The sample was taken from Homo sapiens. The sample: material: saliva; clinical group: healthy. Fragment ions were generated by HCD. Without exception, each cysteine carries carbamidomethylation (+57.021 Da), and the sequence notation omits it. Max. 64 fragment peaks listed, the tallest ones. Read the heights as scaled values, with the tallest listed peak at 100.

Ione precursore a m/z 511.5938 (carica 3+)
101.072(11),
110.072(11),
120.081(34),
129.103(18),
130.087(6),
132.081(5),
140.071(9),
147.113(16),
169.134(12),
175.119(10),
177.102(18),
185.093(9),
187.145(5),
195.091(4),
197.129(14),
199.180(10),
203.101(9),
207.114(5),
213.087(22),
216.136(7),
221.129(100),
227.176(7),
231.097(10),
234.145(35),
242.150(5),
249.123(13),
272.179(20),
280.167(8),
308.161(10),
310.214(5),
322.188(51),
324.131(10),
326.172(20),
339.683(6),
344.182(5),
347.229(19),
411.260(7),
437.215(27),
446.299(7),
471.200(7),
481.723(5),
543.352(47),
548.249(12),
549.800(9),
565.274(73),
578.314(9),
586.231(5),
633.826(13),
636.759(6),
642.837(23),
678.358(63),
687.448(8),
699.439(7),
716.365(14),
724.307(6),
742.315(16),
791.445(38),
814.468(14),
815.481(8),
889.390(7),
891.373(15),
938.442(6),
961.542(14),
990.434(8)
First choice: TFEGHFDGVPVISK - high, 99%
Calculated mass: 1531.7671 Da
Bonds covered: 13 of 13
Source protein: Inter-alpha-trypsin inhibitor heavy chain H2 (ITIH2, P19823)
Neutral mass: 1531.760 Da
Stretches of unproven order: none
Interpreted peaks: 147.113 y1, 234.145 y2, 347.229 y3, 446.299 y4, 543.352 y5, 272.179 y5++, 699.439 y7, 814.468 y8, 961.542 y9, 549.800 y10++, 578.314 y11++, 642.837 y12++, 716.365 y13++, 249.123 b2, 891.373 b8, 990.434 b9, 129.103 y1-H2O, 130.087 y1-NH3, 216.136 y2-H2O, 633.826 y12-H2O++, 221.129 a2, 169.134 int(VP-CO), 197.129 int(VP), 310.214 int(PVI), 324.131 int(EGH), 471.200 int(FEGH), 110.072 imm. H, 120.081 imm. F